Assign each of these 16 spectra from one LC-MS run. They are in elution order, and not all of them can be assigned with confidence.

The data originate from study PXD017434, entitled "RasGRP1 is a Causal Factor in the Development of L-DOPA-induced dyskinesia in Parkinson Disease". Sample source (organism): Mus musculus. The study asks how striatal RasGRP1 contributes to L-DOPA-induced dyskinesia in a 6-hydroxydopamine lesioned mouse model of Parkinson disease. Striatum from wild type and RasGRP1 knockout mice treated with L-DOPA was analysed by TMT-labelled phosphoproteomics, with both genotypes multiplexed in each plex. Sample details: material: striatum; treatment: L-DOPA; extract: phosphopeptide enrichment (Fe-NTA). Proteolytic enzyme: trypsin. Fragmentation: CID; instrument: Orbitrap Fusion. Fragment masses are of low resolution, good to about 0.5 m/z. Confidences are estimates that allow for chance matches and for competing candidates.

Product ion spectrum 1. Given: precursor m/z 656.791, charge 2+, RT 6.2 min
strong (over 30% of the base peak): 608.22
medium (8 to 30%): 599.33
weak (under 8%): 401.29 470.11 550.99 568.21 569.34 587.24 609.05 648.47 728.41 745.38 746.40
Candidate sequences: no reliable match
Measured neutral mass: 1311.567 Da

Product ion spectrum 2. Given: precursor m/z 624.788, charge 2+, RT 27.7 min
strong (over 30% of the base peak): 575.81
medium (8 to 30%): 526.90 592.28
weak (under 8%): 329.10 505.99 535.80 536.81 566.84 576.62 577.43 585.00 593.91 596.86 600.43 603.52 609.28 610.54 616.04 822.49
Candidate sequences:
- [TMT6plex]-RSS[Phospho]LS[Phospho]PGR 0.15
- [TMT6plex]-RS[Phospho]SLS[Phospho]PGR 0.15
Measured neutral mass: 1247.561 Da
Marked peaks under the best match:
- 329.10: y3
- 575.81: parent-H3PO4++
- 592.28: y5-NH3
- 616.04: parent-H2O++
- 822.49: b5-H3PO4

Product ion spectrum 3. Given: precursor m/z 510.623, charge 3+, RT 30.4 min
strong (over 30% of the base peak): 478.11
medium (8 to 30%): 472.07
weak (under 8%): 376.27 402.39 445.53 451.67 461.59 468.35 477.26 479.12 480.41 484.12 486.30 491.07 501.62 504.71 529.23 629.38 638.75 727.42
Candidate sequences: not identified
Measured neutral mass: 1528.847 Da

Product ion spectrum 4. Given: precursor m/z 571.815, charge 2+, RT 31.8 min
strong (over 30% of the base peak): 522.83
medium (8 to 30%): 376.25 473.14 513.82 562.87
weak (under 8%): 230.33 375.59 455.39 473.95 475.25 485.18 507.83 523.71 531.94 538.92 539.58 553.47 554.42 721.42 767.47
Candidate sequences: no peptide assigned
Measured neutral mass: 1141.615 Da

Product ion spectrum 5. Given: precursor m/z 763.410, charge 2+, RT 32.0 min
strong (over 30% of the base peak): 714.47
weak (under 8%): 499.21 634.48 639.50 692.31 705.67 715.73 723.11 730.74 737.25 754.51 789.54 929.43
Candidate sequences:
- [TMT6plex]-SK[TMT6plex]DAS[Phospho]PINR 0.65
Measured neutral mass: 1524.805 Da
Marked peaks:
- 499.21: y4
- 639.50: y6-H3PO4
- 714.47: parent-H3PO4++
- 737.25: y6
- 789.54: b3
- 929.43: b5-H3PO4

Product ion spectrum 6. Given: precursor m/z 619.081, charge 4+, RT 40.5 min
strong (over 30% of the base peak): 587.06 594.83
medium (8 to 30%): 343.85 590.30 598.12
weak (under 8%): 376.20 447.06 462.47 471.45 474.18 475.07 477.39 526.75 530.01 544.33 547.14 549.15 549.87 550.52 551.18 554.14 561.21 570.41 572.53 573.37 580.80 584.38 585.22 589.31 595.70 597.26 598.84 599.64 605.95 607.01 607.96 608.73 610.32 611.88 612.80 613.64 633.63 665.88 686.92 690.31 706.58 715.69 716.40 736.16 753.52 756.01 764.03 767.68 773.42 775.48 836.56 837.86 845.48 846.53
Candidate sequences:
- [TMT6plex]-K[TMT6plex]STGDSQNLGSS[Phospho]SPGRK[TMT6plex] 0.30
- [TMT6plex]-K[TMT6plex]STGDSQNLGSSS[Phospho]PGRK[TMT6plex] 0.20
- [TMT6plex]-K[TMT6plex]STGDSQNLGS[Phospho]SSPGRK[TMT6plex] 0.15
Measured neutral mass: 2472.295 Da
Marked peaks under the best match:
- 343.85: y4++
- 550.52: y9-H3PO4++
- 587.06: b1
- 589.31: y3
- 590.30: y9-H2O++
- 594.83: parent-H3PO4++++
- 773.42: y5
- 845.48: b13-H3PO4++

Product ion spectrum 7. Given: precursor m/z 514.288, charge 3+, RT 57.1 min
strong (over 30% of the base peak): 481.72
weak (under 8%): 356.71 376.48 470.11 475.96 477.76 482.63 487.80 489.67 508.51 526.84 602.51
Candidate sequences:
- [TMT6plex]-QS[Phospho]REELIK[TMT6plex] 0.85
Calculated mass: 1539.8428 Da | Source protein: Phosphatase and actin regulator 1 (Phactr1, Q2M3X8) | Organism: Mus musculus | Measured neutral mass: 1539.842 Da
Marked peaks:
- 481.72: parent-H3PO4+++
- 489.67: y2

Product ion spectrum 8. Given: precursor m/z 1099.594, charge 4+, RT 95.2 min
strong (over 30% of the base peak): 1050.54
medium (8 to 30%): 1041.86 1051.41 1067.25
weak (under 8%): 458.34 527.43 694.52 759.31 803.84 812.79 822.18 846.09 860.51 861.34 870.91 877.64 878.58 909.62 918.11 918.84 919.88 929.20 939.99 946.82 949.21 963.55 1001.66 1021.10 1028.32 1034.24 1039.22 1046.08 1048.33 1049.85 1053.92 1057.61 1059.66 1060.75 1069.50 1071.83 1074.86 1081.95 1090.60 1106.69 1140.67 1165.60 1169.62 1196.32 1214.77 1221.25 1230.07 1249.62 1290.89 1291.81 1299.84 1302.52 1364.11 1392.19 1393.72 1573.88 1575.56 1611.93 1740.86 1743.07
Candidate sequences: none found
Measured neutral mass: 4394.347 Da

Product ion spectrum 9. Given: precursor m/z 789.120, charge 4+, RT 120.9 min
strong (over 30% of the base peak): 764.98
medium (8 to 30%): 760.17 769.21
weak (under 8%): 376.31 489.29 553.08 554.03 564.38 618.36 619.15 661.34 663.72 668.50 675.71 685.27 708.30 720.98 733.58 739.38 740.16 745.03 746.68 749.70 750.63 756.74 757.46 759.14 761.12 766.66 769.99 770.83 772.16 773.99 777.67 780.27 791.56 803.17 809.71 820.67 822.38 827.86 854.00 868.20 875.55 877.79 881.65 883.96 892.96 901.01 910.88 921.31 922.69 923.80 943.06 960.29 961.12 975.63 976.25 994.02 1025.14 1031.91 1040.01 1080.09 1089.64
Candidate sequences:
- [TMT6plex]-EEAT[Phospho]YGVWAERDSDEERPSFGGK[TMT6plex] 0.30
Measured neutral mass: 3152.451 Da
Marked peaks:
- 376.31: y1
- 764.98: parent-H3PO4++++
- 975.63: b15-H3PO4++
- 1040.01: b16-H3PO4++

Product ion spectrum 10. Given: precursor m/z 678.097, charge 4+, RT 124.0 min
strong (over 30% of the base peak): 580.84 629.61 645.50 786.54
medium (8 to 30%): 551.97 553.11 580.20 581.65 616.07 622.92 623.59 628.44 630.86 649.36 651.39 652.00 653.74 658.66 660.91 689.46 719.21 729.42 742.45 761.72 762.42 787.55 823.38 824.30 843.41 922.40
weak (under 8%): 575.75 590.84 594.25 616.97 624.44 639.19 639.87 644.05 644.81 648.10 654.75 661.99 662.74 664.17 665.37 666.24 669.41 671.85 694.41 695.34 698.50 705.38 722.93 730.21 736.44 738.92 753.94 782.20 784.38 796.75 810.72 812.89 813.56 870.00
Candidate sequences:
- [TMT6plex]-LWEALQDHRSC[Carbamidomethyl]AGPPAC[Carbamidomethyl]SLRR 0.50
Measured neutral mass: 2708.359 Da
Marked peaks:
- 580.84: y15+++
- 622.92: y11++
- 729.42: b4
- 762.42: y6

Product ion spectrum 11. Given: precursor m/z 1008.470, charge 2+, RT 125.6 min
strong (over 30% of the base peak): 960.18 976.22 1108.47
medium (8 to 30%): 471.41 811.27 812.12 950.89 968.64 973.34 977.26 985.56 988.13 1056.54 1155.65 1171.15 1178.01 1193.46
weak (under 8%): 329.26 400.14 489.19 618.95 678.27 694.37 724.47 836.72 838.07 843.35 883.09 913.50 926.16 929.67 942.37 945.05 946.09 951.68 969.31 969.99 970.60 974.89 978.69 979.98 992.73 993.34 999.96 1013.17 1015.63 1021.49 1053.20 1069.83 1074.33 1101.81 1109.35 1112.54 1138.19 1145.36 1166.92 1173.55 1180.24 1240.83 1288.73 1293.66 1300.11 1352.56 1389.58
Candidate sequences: unassigned
Measured neutral mass: 2014.925 Da

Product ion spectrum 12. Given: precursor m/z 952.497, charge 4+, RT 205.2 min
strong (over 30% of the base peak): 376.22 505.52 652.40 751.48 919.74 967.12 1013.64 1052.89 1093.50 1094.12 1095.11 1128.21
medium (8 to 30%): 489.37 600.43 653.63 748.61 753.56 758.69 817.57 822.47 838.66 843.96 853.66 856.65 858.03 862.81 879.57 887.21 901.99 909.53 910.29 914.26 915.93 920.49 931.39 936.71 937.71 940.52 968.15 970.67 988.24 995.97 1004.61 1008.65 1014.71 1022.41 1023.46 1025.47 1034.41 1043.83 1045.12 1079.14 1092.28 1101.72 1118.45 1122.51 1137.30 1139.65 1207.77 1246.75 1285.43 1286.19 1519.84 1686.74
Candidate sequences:
- [TMT6plex]-FNGS[Phospho]TEALDK[TMT6plex]LDADAVSPTVSQLSAVFEK[TMT6plex] 0.60
- [TMT6plex]-FNGST[Phospho]EALDK[TMT6plex]LDADAVSPTVSQLSAVFEK[TMT6plex] 0.35
Source protein: Neurabin-2 (Ppp1r9b, Q6R891) | Organism: Mus musculus | Measured neutral mass: 3805.959 Da
Marked peaks under the best match:
- 376.22: y1
- 505.52: y2
- 652.40: y3
- 751.48: y4
- 822.47: y5
- 858.03: b11++
- 901.99: b13-H3PO4++
- 909.53: y6
- 915.93: b12++
- 931.39: y22+++
- 1004.61: y7-H2O
- 1008.65: b14++
- 1093.50: b16++
- 1128.21: b17-H2O++
- 1137.30: b17++
- 1519.84: b25-H2O++

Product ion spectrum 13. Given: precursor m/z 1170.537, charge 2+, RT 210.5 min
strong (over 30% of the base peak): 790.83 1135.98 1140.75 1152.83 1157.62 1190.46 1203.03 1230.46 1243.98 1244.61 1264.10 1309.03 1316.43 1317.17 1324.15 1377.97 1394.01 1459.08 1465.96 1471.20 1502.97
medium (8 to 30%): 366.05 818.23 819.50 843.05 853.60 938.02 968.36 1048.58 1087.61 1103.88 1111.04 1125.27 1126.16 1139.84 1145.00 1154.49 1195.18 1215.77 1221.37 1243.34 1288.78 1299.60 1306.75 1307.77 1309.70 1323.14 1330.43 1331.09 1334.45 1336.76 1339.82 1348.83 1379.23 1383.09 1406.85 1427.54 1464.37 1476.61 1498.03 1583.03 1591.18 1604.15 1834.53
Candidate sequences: unknown
Measured neutral mass: 2339.059 Da

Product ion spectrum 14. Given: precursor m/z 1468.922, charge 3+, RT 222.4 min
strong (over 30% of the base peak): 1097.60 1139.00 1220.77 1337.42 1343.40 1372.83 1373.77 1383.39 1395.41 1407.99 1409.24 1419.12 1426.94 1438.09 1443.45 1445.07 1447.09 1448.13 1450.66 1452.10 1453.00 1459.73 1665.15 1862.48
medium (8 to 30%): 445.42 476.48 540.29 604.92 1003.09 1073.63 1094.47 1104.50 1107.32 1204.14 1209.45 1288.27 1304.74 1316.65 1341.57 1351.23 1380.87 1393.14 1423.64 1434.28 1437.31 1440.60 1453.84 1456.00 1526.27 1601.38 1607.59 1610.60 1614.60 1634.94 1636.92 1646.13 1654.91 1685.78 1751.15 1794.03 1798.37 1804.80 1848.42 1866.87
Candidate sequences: unassigned
Measured neutral mass: 4403.744 Da

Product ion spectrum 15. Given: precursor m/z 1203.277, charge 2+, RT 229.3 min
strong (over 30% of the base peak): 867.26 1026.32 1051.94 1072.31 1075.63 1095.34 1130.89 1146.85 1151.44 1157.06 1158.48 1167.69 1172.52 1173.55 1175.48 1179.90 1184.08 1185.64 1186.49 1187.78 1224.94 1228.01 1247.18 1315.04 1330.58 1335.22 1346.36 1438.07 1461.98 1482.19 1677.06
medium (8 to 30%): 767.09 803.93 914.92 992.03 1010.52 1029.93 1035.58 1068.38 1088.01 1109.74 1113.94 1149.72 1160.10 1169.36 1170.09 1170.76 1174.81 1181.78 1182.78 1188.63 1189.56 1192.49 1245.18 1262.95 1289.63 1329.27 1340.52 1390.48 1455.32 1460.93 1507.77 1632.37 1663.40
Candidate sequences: not identified
Measured neutral mass: 2404.539 Da

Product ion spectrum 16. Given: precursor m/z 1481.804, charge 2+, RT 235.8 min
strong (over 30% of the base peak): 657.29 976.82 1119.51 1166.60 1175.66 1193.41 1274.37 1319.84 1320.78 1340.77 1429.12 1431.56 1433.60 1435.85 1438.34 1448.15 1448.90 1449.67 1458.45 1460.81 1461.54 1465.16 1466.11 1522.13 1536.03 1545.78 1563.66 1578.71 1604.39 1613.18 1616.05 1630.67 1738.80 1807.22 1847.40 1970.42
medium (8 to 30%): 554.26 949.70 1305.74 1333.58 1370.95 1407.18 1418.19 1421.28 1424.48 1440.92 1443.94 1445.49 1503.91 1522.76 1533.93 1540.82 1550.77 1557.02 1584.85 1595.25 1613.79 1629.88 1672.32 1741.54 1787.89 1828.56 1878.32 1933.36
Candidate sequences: no reliable match
Measured neutral mass: 2961.593 Da